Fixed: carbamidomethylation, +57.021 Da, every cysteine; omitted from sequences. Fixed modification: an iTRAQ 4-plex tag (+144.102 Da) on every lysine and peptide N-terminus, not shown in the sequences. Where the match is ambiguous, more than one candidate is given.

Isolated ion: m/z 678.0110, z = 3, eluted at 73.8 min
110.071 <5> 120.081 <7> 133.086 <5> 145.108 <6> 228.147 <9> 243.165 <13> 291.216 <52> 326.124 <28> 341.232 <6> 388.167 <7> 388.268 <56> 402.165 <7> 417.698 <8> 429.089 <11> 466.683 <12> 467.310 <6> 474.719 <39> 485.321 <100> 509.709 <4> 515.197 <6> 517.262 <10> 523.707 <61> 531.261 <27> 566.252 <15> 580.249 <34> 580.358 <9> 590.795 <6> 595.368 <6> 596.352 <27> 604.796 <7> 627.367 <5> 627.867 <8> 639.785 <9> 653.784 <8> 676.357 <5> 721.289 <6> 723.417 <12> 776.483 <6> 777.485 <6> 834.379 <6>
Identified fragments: 291.22 [y1 +K], 388.27 [y2 +P], 485.32 [y3 +P], 243.17 [y3++], 326.12 [b1 +T(ph)], 402.17 [b5++], 466.68 [b6++ +E], 523.71 [b7++ +N], 580.25 [b8++ +L], 653.78 [b9++ +F], 467.31 [y3-H2O], 595.37 [y4-H2O], 596.35 [y4-NH3], 834.38 [b6-H3PO4], 417.70 [b6-H3PO4++], 474.72 [b7-H3PO4++], 515.20 [b7-NH3++], 531.26 [b8-H3PO4++], 604.80 [b9-H3PO4++], 721.29 [internal PENHEN], 110.07 [immonium H], 120.08 [immonium F], 145.11 [tag ion]
Peptide: T(ph)PENHENLFLQPPK
How sure: very strong
Modifications: phosphorylation on T1
Molecular formula: C83[13C]6H139N22[15N]2O28P
Monoisotopic mass: 2031.0070 Da
Explained intensity: 80%
Bonds covered: 9 of 13
Measured neutral mass: 2031.011 Da
Residues the ladder does not order: P2-H5, L10-Q11

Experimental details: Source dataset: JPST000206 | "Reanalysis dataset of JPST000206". Sample: Homo sapiens. IMAC phosphopeptide enrichment, iTRAQ labelling (metastatic 116/117, parent 114/115), SCX fractionation, reversed-phase LC-MS/MS on LTQ Orbitrap Velos with HCD or CID fragmentation. The digest was prepared with trypsin. The mass spectrometer used for acquisition was LTQ Orbitrap Velos.